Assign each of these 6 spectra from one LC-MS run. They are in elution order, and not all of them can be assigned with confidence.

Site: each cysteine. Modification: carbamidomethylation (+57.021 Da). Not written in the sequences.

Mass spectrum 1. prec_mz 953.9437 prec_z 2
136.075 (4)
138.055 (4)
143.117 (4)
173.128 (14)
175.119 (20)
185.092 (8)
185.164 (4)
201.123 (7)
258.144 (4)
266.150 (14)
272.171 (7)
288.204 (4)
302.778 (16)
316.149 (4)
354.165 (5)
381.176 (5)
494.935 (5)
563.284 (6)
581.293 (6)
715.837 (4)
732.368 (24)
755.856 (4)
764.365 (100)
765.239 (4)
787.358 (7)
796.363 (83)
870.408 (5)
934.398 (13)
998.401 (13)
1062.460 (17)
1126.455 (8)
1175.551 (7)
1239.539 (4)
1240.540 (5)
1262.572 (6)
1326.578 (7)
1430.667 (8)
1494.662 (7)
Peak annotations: 175.119 -> y1 +R; 998.401 -> y8; 1126.455 -> y9 +Q; 1239.539 -> y10 +I; 1326.578 -> y11 +S; 1494.662 -> y13 +PA; 796.363 -> y14^2 +P; 201.123 -> b2 +SI; 316.149 -> b3 +D; 581.293 -> b6 +PPA; 787.358 -> y14-18^2; 563.284 -> b6-18; 173.128 -> a2; 266.150 -> int(PPA); 381.176 -> int(DPPA); 1240.540 -> y10 isotope
First choice: SIDPPASIQGSM(diox)EQQMR (prob. 60%); else SIDPPASIQGSMEQQM(diox)R (prob. 30%)
The doubt is over which residue is modified.

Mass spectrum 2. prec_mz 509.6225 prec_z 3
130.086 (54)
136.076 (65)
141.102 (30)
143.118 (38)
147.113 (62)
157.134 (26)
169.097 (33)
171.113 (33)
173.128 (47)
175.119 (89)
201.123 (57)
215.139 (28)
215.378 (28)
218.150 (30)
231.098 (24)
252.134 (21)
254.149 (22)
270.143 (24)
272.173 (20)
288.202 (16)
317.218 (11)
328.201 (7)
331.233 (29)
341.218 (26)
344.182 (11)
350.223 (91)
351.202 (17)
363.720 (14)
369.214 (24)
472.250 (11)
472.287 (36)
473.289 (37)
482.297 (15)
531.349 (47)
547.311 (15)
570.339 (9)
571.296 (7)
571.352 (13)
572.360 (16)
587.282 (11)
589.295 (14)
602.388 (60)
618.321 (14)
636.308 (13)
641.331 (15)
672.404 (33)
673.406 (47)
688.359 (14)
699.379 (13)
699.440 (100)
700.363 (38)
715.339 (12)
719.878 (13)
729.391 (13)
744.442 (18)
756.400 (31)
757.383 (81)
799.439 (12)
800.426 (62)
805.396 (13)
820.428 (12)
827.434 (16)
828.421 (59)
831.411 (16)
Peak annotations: 147.113 -> y1 +K; 218.150 -> y2 +A; 331.233 -> y3 +L; 531.349 -> y5 +TV; 602.388 -> y6 +A; 699.440 -> y7 +P; 350.223 -> y7^2; 700.363 -> b6; 757.383 -> b7 +G; 828.421 -> b8 +A; 130.086 -> y1-17; 341.218 -> y7-18^2; 201.123 -> a2; 729.391 -> a7; 800.426 -> a8; 252.134 -> int(PAT-18); 270.143 -> int(PAT); 369.214 -> int(PATV); 472.250 -> int(N(deam)RVT); 482.297 -> int(PATVL)
First choice: IN(deam)RVTDGAPATVLAK (prob. 90%)
Modifications: deamidation on N2; Error: -0.5 ppm; Order not shown by the fragments: I1-D6, T11-V12

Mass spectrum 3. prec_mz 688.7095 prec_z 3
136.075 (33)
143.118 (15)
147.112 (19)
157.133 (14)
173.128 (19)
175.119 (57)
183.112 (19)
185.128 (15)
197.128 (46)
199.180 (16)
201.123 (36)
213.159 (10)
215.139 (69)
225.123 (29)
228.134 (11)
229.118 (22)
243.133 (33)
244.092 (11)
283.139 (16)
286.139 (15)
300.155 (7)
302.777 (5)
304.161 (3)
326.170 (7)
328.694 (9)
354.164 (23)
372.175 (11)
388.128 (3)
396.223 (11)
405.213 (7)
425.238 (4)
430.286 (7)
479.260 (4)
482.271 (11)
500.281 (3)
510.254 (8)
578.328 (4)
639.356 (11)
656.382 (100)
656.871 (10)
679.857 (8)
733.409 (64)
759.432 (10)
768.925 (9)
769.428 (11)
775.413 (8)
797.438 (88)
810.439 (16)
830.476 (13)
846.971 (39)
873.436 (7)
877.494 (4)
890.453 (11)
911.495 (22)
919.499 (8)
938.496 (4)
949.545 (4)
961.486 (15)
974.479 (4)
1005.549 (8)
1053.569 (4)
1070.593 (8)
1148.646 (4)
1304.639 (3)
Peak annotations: 175.119 -> y1 +R; 430.286 -> y3 +VR; 656.382 -> y5 +PE; 328.694 -> y5^2; 1070.593 -> y9; 733.409 -> y13^2; 768.925 -> y14^2 +A; 797.438 -> y15^2 +G; 846.971 -> y16^2 +V; 911.495 -> y17^2 +E; 243.133 -> b2 +EL; 372.175 -> b3 +E; 639.356 -> y5-17; 1053.569 -> y9-17; 225.123 -> b2-18; 354.164 -> b3-18; 510.254 -> b5-18; 215.139 -> a2; 173.128 -> int(TV-28); 183.112 -> int(TV-18); 201.123 -> int(TV); 228.134 -> int(NI); 229.118 -> int(EV); 283.139 -> int(PAN); 286.139 -> int(EVG); 326.170 -> int(PEV); 396.223 -> int(PANI); 482.271 -> int(PEVR); 769.428 -> y14^2 isotope
First choice: ELEVGAPANITVVDPEVRR (prob. 99%)
Modifications: none; Error: +2.7 ppm; Order not shown by the fragments: E1-L2, P7-I10, T11-D14, P15-E16, V17-R18

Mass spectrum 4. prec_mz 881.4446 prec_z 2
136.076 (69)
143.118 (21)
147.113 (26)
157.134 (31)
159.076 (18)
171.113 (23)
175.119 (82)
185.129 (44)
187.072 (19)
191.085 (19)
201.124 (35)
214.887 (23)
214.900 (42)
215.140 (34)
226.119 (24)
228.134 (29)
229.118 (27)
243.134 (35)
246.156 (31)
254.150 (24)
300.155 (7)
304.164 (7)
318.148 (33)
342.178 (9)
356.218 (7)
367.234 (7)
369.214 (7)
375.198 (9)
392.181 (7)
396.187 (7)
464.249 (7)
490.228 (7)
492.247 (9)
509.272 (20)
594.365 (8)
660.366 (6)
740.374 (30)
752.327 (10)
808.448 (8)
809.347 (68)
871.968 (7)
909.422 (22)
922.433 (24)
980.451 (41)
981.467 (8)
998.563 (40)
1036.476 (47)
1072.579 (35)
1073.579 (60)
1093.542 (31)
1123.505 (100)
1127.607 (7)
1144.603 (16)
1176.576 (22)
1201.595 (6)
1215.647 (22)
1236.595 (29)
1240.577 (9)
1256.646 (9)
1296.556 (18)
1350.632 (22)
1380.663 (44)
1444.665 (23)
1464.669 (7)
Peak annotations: 175.119 -> y1 +R; 246.156 -> y2 +A; 375.198 -> y3 +E; 490.228 -> y4 +D; 752.327 -> y6 +M(diox)V; 809.347 -> y7 +G; 922.433 -> y8 +L; 1036.476 -> y9 +N; 1123.505 -> y10 +S; 1236.595 -> y11 +L; 1350.632 -> y12 +N; 1464.669 -> y13 +N; 185.129 -> b2 +AL; 509.272 -> b5-17; 157.134 -> a2; 342.178 -> int(LNN)
First choice: ALLNNLSNLGM(diox)VDEAR (prob. 90%)
Modifications: dioxidation on M11; Error: +1.1 ppm; Order not shown by the fragments: A1-L2, M11-V12

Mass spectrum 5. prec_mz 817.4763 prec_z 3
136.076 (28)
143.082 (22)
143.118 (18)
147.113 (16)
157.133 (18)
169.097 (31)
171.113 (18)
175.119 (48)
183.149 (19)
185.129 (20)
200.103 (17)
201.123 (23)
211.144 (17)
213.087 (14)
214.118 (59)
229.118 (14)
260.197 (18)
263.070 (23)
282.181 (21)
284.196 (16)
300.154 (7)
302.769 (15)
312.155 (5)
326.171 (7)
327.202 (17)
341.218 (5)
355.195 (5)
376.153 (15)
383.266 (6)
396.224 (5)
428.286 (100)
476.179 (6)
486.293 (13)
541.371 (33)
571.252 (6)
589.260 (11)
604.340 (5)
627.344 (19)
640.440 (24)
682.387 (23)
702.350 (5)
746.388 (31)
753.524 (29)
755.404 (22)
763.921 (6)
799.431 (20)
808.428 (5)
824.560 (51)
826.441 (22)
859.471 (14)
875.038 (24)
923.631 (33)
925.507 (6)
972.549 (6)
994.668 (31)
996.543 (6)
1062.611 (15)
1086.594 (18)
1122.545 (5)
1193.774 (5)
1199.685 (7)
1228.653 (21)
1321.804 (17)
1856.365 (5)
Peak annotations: 147.113 -> y1 +K; 260.197 -> y2 +L; 428.286 -> y4 +PA; 541.371 -> y5 +L; 640.440 -> y6 +V; 753.524 -> y7 +L; 824.560 -> y8 +A; 923.631 -> y9 +V; 994.668 -> y10 +A; 875.038 -> y18^2; 1062.611 -> y21^2 +N(deam)M(ox)I; 143.082 -> b2 +AA; 214.118 -> b3 +A; 327.202 -> b4 +L; 589.260 -> b6 +N(deam)M(ox); 702.350 -> b7 +I; 571.252 -> b6-18; 143.118 -> int(AV-28); 157.133 -> int(AL-28); 169.097 -> int(PA); 171.113 -> int(AV); 183.149 -> int(IP-28); 185.129 -> int(AL); 200.103 -> int(AQ); 201.123 -> int(LN(deam)-28); 211.144 -> int(IP); 229.118 -> int(LN(deam)); 263.070 -> int(N(deam)M(ox)); 282.181 -> int(LPA); 284.196 -> int(VAL); 300.154 -> int(ALN(deam)); 376.153 -> int(LN(deam)M(ox)); 383.266 -> int(VALV)
First choice: AAALN(deam)M(ox)IPTKTGAAQAVALVLPALK (prob. 99%)
Modifications: deamidation on N5 and oxidation on M6; Error: +3.8 ppm; Order not shown by the fragments: N5-M6, P8-Q15, P22-A23

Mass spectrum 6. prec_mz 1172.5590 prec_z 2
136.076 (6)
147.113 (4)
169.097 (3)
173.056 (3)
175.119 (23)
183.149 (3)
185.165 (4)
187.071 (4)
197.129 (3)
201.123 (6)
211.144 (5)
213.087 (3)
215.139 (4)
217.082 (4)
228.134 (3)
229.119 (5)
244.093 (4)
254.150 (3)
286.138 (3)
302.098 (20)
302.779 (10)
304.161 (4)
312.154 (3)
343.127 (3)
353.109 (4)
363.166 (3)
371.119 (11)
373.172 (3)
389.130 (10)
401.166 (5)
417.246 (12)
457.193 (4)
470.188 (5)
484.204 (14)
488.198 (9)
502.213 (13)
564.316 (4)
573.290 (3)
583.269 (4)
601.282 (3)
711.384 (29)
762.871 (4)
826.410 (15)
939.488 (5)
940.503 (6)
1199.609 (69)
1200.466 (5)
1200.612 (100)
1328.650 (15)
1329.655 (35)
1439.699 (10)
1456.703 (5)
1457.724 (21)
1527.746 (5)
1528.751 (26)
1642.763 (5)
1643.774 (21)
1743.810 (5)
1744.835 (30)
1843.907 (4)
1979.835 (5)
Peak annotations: 175.119 -> y1 +R; 304.161 -> y2 +E; 417.246 -> y3 +L; 564.316 -> y4 +F; 711.384 -> y5 +F; 826.410 -> y6 +D; 939.488 -> y7 +L; 1199.609 -> y9 +PY; 1328.650 -> y10 +E; 1456.703 -> y11 +Q; 1527.746 -> y12 +A; 1642.763 -> y13 +D; 1743.810 -> y14 +T; 201.123 -> b2 +LS; 373.172 -> b4 +N(deam)G; 502.213 -> b5 +E; 601.282 -> b6 +V; 484.204 -> b5-18; 583.269 -> b6-18; 573.290 -> a6; 286.138 -> int(GEV); 302.098 -> int(N(deam)GE); 389.130 -> int(SN(deam)GE); 401.166 -> int(N(deam)GEV); 136.076 -> imm. Y; 1200.612 -> y9 isotope
First choice: LSN(deam)GEVTDAQEPYLDFFLER (prob. 95%)
Modifications: deamidation on N3; Error: +5.4 ppm; Order not shown by the fragments: L1-S2, N3-G4, P12-Y13

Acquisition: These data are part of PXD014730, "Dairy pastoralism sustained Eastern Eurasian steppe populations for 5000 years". Ancient dental calculus from individuals at archaeological sites in the Eastern Eurasian steppe was analysed by shotgun proteomics to detect dietary milk proteins. The aim was to date the onset of ruminant and horse dairying across about 5000 years. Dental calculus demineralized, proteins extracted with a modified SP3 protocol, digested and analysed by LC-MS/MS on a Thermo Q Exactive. Sample details: organism: Homo sapiens (ancient); material: dental calculus; extract: demineralized, SP3 protein extraction. Digestion enzyme: trypsin. Acquisition was done on Q Exactive.